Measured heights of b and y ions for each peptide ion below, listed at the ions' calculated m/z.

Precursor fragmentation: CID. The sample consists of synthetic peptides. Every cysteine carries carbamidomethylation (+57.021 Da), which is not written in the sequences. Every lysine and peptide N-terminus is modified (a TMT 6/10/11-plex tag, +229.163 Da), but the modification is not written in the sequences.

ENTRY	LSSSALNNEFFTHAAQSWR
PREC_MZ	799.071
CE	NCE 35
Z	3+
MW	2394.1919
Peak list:
288.648,2 = y4 2+
324.167,3 = y5 2+
343.254,16 = b1
359.685,8 = y6 2+
361.198,6 = y2
428.215,29 = y7 2+
430.286,11 = b2
448.230,23 = y3
478.738,20 = y8 2+
517.318,9 = b3
552.273,12 = y9 2+
576.289,25 = y4
604.350,18 = b4
625.807,48 = y10 2+
647.326,72 = y5
675.387,53 = b5
718.363,100 = y6
747.350,24 = y12 2+
788.472,59 = b6
804.371,3 = y13 2+
839.425,34 = b13 2+
855.422,66 = y7
860.913,14 = y14 2+
874.944,40 = b14 2+
896.432,14 = y15 2+
902.514,46 = b7
910.462,37 = b15 2+
939.948,11 = y16 2+
956.470,63 = y8
974.492,39 = b16 2+
983.464,13 = y17 2+
1016.557,12 = b8
1018.008,17 = b17 2+
1026.980,22 = y18 2+
1103.538,50 = y9
1111.047,19 = b18 2+
1145.600,39 = b9
1250.607,25 = y10
1292.668,17 = b10
1379.649,4 = y11
1439.737,20 = b11
1493.692,3 = y12
1540.785,15 = b12
1607.735,1 = y13
$$$$

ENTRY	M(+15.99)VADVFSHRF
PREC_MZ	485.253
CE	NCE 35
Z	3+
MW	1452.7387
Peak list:
166.086,7 = y1
230.127,13 = y3 2+
273.643,22 = y4 2+
322.187,9 = y2
347.177,40 = y5 2+
377.206,4 = b1
396.711,93 = y6 2+
459.246,36 = y3
546.278,96 = y4
547.311,36 = b3
566.787,7 = b8 2+
644.837,22 = b9 2+
662.338,100 = b4
693.347,64 = y5
761.406,62 = b5
792.415,2 = y6
907.442,9 = y7
908.475,7 = b6
$$$$

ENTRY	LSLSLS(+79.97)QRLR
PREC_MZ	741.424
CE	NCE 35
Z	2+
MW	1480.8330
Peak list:
288.203,10 = y2
343.254,70 = b1
370.184,5 = y5 2+
426.726,4 = y6 2+
430.286,58 = b2
444.304,15 = y3
470.242,5 = y7 2+
526.784,10 = y8 2+
543.370,100 = b3
570.300,9 = y9 2+
572.363,60 = y4
597.826,16 = b8 2+
630.402,31 = b4
654.368,44 = b9 2+
743.486,8 = b5
852.445,14 = y6
910.485,10 = b6
939.477,27 = y7
1038.543,1 = b7
1052.561,14 = y8
1139.593,45 = y9
1194.645,10 = b8
1307.729,36 = b9
$$$$

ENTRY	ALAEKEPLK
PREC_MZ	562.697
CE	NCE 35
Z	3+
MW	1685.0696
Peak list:
293.710,1 = y3 2+
301.207,15 = b1
376.276,27 = y1
414.291,14 = b2
485.328,13 = b3
486.318,31 = b5 2+
489.360,6 = y2
536.860,100 = y5 2+
550.839,99 = b6 2+
586.413,97 = y3
599.366,10 = b7 2+
601.381,19 = y6 2+
614.371,26 = b4
636.900,41 = y7 2+
655.908,24 = b8 2+
693.442,49 = y8 2+
715.455,11 = y4
971.629,1 = b5
1100.672,3 = b6
$$$$

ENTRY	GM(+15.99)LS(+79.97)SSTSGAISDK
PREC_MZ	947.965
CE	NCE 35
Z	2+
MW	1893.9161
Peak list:
287.192,2 = b1
376.276,100 = y1
434.227,6 = b2
491.303,9 = y2
504.282,4 = y8 2+
547.311,12 = b3
547.798,4 = y9 2+
578.335,30 = y3
591.314,1 = y10 2+
691.419,18 = y4
714.310,4 = b4
731.355,6 = y12 2+
762.456,10 = y5
801.342,6 = b5
804.873,4 = y13 2+
819.477,34 = y6
888.374,15 = b6
906.509,62 = y7
989.421,5 = b7
1007.557,19 = y8
1076.453,7 = b8
1094.589,17 = y9
1133.475,3 = b9
1181.621,49 = y10
1204.512,8 = b10
1317.596,14 = b11
1348.620,6 = y11
1404.628,4 = b12
1461.703,3 = y12
1519.655,30 = b13
1608.739,1 = y13
$$$$

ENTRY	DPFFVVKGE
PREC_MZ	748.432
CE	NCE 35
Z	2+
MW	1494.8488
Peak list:
345.197,60 = b1
442.250,2 = b2
562.340,25 = y3
576.337,1 = y8 2+
589.318,9 = b3
646.394,33 = b7 2+
661.408,26 = y4
674.905,22 = b8 2+
736.387,11 = b4
760.477,14 = y5
835.455,20 = b5
907.545,16 = y6
934.524,14 = b6
1054.613,5 = y7
1151.666,100 = y8
$$$$

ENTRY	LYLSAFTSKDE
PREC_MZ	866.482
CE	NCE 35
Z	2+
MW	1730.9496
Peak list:
343.254,8 = b1
404.716,2 = y5 2+
478.250,3 = y6 2+
506.318,12 = b2
619.402,11 = b3
620.345,6 = y3
695.359,3 = y10 2+
706.434,9 = b4
707.377,12 = y4
735.442,14 = b9 2+
777.471,9 = b5
792.956,100 = b10 2+
808.425,13 = y5
924.539,5 = b6
955.493,8 = y6
1025.587,5 = b7
1026.531,9 = y7
1112.619,2 = b8
1113.562,19 = y8
1226.647,8 = y9
1389.710,11 = y10
$$$$

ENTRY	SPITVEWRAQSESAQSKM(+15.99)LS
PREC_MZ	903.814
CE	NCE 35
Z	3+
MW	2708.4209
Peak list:
807.428,40 = b12 2+
810.459,60 = y5
850.944,40 = b13 2+
856.498,100 = b6
886.462,40 = b14 2+
927.472,100 = y14 2+
1197.120,80 = y19 2+
1198.678,40 = b8
1246.154,60 = b18 2+
$$$$

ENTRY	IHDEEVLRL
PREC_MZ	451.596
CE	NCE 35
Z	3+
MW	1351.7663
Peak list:
240.660,41 = b2 2+
250.681,1 = y4 2+
288.203,14 = y2
298.174,100 = b3 2+
315.203,7 = y5 2+
343.254,26 = b1
362.695,82 = b4 2+
401.287,50 = y3
427.216,96 = b5 2+
437.237,5 = y7 2+
476.750,24 = b6 2+
480.313,52 = b2
500.355,60 = y4
505.767,3 = y8 2+
533.293,2 = b7 2+
595.340,15 = b3
611.343,8 = b8 2+
629.398,73 = y5
724.383,4 = b4
758.441,25 = y6
853.425,4 = b5
873.468,11 = y7
$$$$

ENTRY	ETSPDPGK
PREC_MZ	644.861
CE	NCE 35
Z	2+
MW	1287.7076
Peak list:
359.213,18 = b1
376.276,9 = y1
433.297,1 = y2
460.260,4 = b2
530.350,100 = y3
547.292,9 = b3
742.430,5 = y5
759.372,91 = b5
829.462,2 = y6
930.509,4 = y7
$$$$

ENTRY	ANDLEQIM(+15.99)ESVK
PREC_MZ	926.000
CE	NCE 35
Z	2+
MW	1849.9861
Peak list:
376.276,38 = y1
530.277,100 = b3
562.376,25 = y3
643.361,12 = b4
772.404,38 = b5
838.454,25 = y5
900.462,25 = b6
1013.547,38 = b7
1079.597,12 = y7
1289.625,12 = b9
1321.724,50 = y9
1475.725,12 = b11
$$$$

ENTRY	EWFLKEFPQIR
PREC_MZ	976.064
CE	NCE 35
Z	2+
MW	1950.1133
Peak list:
288.203,1 = y2
359.213,16 = b1
416.262,2 = y3
513.314,38 = y4
545.292,17 = b2
573.845,3 = y7 2+
581.855,5 = b5 2+
630.387,6 = y8 2+
646.376,13 = b6 2+
660.383,100 = y5
692.361,26 = b3
703.922,17 = y9 2+
719.910,22 = b7 2+
768.437,5 = b8 2+
789.425,28 = y6
796.961,100 = y10 2+
805.445,20 = b4
832.466,36 = b9 2+
889.008,47 = b10 2+
1146.683,30 = y7
1162.703,34 = b5
1259.767,28 = y8
1291.745,100 = b6
1406.836,26 = y9
1438.813,61 = b7
1535.866,1 = b8
1592.915,32 = y10
1663.925,12 = b9
1777.009,30 = b10
$$$$

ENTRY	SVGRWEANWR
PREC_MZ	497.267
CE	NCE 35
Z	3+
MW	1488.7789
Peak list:
175.119,15 = y1
238.124,1 = y3 2+
315.200,47 = b4 2+
317.202,7 = b1
361.198,8 = y2
408.240,5 = b5 2+
416.271,12 = b2
431.204,1 = y6 2+
473.292,72 = b3
475.241,18 = y3
508.280,7 = b7 2+
509.254,4 = y7 2+
537.765,5 = y8 2+
546.278,80 = y4
565.301,100 = b8 2+
587.299,15 = y9 2+
629.393,3 = b4
658.341,66 = b9 2+
675.321,23 = y5
861.400,27 = y6
1129.595,4 = b8
$$$$